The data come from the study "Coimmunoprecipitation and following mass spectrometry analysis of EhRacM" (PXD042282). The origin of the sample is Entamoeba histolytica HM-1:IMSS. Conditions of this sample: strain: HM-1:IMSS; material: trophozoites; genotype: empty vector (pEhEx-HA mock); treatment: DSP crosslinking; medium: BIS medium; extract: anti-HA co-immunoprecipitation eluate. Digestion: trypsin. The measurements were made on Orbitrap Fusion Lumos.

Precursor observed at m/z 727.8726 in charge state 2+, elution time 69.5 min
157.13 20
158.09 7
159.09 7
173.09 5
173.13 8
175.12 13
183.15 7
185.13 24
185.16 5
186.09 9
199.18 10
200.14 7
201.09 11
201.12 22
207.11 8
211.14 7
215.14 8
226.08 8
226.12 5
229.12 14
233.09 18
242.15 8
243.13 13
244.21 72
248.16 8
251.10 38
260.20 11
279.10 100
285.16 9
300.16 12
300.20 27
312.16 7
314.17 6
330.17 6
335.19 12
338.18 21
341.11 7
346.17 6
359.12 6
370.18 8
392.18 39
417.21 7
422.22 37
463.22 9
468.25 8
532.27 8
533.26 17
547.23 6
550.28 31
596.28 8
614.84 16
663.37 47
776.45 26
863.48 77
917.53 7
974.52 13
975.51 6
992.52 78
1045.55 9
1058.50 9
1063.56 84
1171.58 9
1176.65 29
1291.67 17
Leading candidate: YDLAESLLQSSTK
Confidence: 99%
Mods: none
Error: +0.4 ppm
Bonds covered: 11 of 12
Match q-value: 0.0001
Source protein: Uncharacterized protein (EHI_151680, C4LSK9)
Observed mass: 1453.731 Da
Order not shown by the fragments: T12-K13
Explained peaks:
b2	279.10
y10	1063.56
y9	992.52
y8	863.48
y6	663.37
b3	392.18
a2	251.10
y4	422.22
y5	550.28
y11	1176.65
y7	776.45
int(LA)	185.13
int(SL)	201.12
int(LA-CO)	157.13
y12	1291.67
y5-NH3	533.26
int(DL)	229.12
y9-H2O	974.52
y3	335.19
int(DLA)	300.16
int(AE)	201.09
b4	463.22
y10-H2O	1045.55
int(LQ)	242.15
int(SL-CO)	173.13
y2	248.16
y5-H2O	532.27
int(ESL-H2O)	312.16
int(LAE)	314.17
int(ESL)	330.17
int(AE-CO)	173.09